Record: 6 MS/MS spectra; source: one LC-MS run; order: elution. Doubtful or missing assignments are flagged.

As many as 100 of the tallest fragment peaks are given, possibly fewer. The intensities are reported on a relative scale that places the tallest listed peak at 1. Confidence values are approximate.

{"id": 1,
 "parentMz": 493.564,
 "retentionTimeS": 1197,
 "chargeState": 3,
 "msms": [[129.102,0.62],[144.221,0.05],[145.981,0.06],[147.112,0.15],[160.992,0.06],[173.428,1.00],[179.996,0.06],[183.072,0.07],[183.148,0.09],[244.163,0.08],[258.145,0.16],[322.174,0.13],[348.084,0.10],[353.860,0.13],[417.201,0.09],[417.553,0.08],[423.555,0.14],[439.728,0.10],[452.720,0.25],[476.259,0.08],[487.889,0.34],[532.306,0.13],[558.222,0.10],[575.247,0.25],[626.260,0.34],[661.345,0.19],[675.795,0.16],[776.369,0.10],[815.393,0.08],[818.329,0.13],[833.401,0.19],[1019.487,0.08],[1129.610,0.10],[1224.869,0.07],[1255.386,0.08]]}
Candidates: not identified
Measured neutral mass: 1477.670 Da

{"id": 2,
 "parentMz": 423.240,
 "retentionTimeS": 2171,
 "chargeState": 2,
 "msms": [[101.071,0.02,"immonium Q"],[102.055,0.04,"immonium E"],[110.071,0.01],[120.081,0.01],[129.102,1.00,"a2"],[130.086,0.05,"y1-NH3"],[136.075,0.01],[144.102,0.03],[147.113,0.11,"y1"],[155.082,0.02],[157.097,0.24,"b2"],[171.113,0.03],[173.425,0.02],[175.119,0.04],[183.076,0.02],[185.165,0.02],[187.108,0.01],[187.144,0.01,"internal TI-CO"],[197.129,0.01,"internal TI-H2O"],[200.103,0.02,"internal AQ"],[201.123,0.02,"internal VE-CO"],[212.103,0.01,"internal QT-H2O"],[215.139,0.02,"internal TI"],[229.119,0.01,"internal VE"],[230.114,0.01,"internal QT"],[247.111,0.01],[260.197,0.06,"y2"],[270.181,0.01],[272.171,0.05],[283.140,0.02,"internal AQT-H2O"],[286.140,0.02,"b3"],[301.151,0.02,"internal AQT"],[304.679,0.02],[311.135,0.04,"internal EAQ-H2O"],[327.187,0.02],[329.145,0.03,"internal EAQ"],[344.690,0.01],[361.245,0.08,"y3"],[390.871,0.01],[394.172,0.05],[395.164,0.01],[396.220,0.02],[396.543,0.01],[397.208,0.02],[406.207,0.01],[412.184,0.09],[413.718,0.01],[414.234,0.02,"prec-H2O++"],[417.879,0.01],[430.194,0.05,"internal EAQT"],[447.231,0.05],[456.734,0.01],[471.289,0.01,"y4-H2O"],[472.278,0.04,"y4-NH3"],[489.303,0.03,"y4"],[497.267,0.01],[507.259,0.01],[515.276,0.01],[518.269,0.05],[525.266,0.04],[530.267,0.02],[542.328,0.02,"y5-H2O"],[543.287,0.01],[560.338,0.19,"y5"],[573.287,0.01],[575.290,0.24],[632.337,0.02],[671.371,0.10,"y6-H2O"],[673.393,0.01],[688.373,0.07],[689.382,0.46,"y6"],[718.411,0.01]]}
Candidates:
  GVEAQTIK, probability 95%
Mods: none
Bond coverage: 6 of 7
Measured neutral mass: 844.465 Da

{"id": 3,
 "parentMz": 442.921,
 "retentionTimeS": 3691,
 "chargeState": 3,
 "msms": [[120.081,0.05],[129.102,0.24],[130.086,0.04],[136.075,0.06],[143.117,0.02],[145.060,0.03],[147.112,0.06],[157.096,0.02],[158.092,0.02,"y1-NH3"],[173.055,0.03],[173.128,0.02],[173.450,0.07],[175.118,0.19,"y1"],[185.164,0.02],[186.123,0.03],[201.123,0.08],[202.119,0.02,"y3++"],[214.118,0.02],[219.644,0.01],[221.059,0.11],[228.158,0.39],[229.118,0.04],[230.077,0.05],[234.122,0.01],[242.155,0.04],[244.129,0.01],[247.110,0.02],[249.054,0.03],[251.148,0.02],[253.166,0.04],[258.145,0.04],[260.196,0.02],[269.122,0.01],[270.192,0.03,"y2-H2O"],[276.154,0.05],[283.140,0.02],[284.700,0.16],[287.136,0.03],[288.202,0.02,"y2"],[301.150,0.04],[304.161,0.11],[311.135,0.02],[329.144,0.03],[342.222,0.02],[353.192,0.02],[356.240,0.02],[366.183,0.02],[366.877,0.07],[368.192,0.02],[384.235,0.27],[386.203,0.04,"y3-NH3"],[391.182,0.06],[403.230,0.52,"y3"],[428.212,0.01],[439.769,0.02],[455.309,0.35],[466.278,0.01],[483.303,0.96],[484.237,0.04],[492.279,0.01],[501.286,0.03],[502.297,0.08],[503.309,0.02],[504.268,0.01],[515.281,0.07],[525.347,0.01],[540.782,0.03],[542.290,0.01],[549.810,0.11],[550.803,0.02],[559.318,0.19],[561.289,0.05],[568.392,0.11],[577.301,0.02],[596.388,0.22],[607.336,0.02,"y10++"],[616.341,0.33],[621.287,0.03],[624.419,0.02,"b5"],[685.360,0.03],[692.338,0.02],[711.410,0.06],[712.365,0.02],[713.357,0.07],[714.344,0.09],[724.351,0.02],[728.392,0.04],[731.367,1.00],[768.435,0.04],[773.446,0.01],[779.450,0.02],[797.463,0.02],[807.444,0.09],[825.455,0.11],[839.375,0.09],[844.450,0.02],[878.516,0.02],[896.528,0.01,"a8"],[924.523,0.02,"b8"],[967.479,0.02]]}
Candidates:
  LLLRQDNADLR, probability 45%
  LLLRQDNADIR, probability 20%
  something unlisted, probability 35%
The sequence fits with Ile and with Leu.
Measured neutral mass: 1325.741 Da

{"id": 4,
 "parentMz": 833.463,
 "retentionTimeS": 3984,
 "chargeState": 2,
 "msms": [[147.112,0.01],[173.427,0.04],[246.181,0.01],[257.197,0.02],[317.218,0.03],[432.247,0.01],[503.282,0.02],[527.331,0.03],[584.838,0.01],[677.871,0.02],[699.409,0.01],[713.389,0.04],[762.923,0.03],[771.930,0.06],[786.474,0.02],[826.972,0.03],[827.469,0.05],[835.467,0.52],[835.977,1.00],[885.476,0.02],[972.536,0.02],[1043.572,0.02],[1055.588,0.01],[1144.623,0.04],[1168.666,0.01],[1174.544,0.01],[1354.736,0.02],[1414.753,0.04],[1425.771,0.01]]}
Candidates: none found
Measured neutral mass: 1664.911 Da

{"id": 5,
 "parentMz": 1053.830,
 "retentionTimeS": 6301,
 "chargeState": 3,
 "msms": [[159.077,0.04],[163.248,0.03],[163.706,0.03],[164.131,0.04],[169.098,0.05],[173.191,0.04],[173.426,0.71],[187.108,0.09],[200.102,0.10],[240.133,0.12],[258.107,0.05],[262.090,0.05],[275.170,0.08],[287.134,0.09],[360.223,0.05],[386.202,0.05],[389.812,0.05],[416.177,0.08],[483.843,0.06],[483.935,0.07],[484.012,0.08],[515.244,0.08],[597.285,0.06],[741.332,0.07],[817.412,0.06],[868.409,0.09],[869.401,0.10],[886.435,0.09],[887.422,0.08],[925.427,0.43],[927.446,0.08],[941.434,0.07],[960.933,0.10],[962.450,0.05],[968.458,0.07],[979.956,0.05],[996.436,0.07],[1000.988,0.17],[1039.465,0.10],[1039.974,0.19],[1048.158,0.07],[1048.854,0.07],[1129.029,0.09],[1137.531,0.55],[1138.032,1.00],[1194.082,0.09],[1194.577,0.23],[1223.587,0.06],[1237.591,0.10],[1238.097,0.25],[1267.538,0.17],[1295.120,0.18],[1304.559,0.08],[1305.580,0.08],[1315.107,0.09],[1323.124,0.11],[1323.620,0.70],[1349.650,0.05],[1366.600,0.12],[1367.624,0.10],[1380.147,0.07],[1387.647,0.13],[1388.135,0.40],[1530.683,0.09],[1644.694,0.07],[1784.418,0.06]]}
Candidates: no reliable match
Measured neutral mass: 3158.468 Da

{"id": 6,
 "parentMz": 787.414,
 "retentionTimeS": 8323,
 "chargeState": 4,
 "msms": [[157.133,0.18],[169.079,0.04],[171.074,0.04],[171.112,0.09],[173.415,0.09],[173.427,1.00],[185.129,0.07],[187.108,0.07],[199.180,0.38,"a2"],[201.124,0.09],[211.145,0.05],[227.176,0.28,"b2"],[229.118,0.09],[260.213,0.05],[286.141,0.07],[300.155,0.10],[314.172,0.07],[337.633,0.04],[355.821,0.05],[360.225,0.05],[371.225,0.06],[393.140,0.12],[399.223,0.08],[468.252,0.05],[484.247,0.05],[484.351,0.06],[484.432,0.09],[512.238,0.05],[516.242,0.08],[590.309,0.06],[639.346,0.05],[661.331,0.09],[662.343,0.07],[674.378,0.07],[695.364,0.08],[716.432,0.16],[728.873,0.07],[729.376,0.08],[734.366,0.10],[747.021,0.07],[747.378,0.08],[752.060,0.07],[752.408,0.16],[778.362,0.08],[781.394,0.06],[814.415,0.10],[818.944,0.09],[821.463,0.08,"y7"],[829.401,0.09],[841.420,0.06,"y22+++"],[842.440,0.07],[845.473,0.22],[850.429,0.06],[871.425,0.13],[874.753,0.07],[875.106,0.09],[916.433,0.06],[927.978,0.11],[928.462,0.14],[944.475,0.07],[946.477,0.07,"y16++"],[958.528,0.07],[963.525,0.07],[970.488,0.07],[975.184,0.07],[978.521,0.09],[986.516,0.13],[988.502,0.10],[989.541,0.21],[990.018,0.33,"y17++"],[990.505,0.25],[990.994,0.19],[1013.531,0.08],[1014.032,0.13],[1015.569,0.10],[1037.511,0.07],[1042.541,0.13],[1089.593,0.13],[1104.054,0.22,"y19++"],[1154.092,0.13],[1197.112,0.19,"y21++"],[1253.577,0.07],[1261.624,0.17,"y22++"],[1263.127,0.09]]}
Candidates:
  ILIGEVESVDISEEFAHEKLSPVLAMYK, probability 50%
  something unlisted, probability 50%
Measured neutral mass: 3145.627 Da

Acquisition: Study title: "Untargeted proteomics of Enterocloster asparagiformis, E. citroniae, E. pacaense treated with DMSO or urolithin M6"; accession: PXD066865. Study of urolithin metabolism by gut Enterocloster species. Cultures of E. asparagiformis, E. citroniae and E. pacaense were treated with urolithin M6 or DMSO vehicle, and untargeted proteomics was used to find proteins induced by the urolithin, leading to a 10-hydroxy urolithin dehydroxylase operon (uxd). Anaerobic cultures treated 4 h with 50 µM urolithin M6 or DMSO; cells pelleted, PBS-washed, sonicated in Tris/NaCl lysis buffer with protease inhibitors; soluble proteins analysed by untargeted LC-MS/MS on an Orbitrap Fusion. Sample details: material: cell lysate; treatment: vehicle (DMSO); time: 4 h. Digested with trypsin. Run on Orbitrap Fusion.